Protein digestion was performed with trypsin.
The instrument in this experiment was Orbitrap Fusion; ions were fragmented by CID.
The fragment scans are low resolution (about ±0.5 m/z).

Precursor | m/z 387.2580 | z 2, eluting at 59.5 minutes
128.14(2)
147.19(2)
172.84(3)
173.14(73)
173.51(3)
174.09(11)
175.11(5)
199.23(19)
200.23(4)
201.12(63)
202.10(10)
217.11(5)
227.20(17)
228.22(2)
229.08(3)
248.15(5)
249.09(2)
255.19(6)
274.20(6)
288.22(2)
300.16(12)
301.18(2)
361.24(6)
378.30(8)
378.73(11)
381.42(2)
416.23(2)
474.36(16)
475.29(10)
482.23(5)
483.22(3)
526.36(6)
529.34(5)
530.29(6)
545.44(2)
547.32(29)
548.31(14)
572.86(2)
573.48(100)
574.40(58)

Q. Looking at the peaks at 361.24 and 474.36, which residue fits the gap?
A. They sit 113.12 apart, and that matches leucine or isoleucine (L/I) (residue mass 113.08).

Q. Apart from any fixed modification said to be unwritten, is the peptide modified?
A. No, none.

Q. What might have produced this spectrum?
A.
* SLVLLTK, probability 0.98

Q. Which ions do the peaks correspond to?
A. 147.19 = y1, 248.15 = y2, 361.24 = y3, 474.36 = y4, 573.48 = y5, 201.12 = b2, 300.16 = b3, 526.36 = b5, 173.14 = a2, 378.30 = precursor-H2O(2+)

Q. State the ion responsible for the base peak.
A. At m/z 573.48 the ion is y5, which denotes the last 5 residues (VLLTK), charge 1+.